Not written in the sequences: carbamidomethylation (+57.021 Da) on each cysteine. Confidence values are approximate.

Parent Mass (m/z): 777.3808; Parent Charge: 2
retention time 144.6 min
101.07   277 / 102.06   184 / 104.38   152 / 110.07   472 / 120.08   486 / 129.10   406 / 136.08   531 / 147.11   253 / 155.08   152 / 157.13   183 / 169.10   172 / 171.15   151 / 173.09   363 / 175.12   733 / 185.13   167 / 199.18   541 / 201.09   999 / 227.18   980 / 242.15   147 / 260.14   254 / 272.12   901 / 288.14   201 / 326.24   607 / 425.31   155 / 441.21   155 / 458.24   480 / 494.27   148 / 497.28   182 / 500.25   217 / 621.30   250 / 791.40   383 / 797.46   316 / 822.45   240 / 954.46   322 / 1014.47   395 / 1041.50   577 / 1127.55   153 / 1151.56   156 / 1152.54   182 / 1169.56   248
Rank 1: AEALQSYGLYPADR
Estimated confidence: 0.99
PTMs: none
Mass error: -3.3 ppm
Explained intensity: 51%
Cleavages seen: 9 of 13
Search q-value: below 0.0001
Stretches of unproven order: A1-E2, G8-L9, P11-D13
Annotation: 201.09 [b2] | 272.12 [b3] | 175.12 [y1] | 1041.50 [y9] | 136.08 [imm Y] | 458.24 [y4] | 791.40 [y7] | 173.09 [a2] | 954.46 [y8] | 101.07 [imm Q] | 621.30 [y5] | 1169.56 [y10] | 102.06 [imm E] | 157.13 [int. AL-CO] | 169.10 [int. PA] | 185.13 [int. AL] | 441.21 [y4-NH3] | 242.15 [int. LQ]
Probably co-isolated: LIVVIGPCSIHDTK (2+), giving 147.11 [y1] | 227.18 [b2] | 326.24 [b3] | 425.31 [b4] | 500.25 [y4] | 1014.47 [y9] | 1127.55 [y10]

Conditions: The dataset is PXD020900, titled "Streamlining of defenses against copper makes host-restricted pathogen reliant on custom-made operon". Material from Bordetella bronchiseptica was analysed. French press lysis; ultracentrifugation into soluble and insoluble fractions; short SDS-PAGE stacking, one gel slice per sample, in-gel trypsin digestion; nanoLC C18 500 mm, 170 min gradient; Q Exactive HCD top-15 DDA. Conditions of this sample: material: cells; medium: Stainer-Scholte medium. Peptides were produced with trypsin as the protease. Mass spectrometer: Q Exactive.